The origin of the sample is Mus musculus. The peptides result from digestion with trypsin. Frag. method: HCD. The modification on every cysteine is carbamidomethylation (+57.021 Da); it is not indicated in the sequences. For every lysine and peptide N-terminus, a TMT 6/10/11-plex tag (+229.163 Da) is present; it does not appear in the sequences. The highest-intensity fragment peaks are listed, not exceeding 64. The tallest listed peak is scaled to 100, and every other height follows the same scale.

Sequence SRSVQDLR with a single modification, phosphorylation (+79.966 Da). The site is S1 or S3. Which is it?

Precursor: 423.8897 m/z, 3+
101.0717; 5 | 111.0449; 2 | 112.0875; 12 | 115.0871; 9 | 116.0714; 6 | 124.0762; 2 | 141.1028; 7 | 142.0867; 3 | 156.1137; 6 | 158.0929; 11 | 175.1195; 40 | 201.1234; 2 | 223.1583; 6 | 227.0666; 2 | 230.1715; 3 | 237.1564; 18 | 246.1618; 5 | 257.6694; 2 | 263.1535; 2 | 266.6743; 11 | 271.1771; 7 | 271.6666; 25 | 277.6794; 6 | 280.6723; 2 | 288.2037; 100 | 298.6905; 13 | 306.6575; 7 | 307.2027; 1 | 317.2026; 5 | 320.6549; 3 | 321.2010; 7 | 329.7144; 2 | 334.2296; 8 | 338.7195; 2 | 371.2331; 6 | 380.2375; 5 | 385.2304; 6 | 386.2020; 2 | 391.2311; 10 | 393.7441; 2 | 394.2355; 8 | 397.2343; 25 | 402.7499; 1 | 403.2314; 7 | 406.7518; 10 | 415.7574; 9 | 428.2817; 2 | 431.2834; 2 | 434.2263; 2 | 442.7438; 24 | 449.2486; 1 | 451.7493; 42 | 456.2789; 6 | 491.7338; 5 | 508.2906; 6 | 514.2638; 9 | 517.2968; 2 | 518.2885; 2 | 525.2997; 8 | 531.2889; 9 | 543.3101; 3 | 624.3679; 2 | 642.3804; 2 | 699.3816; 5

Position of the modification: S3. Written out: SRS(ph)VQDLR. Localization to S3 is in line with b2^2 at 237.1564 and b1 at 317.2026; localization to S1 is not.

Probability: 0.99
Marked peaks:
| m/z | ion |
|---|---|
| 175.1195 | y1 +R |
| 288.2037 | y2 +L |
| 403.2314 | y3 +D |
| 531.2889 | y4 +Q |
| 317.2026 | b1 +S |
| 237.1564 | b2^2 +R |
| 320.6549 | b3^2 +S(ph) |
| 491.7338 | b6^2 +VQD |
| 158.0929 | y1-NH3 |
| 271.1771 | y2-NH3 |
| 386.2020 | y3-NH3 |
| 514.2638 | y4-NH3 |
| 699.3816 | y6-H3PO4 |
| 456.2789 | b2-NH3 |
| 271.6666 | b3-H3PO4^2 |
| 321.2010 | b4-H3PO4^2 |
| 385.2304 | b5-H3PO4^2 |
| 442.7438 | b6-H3PO4^2 |
| 391.2311 | prec-H3PO4^3 |
| 101.0717 | immonium Q |
| 112.0875 | immonium R-NH3 |
| 230.1715 | tag ion |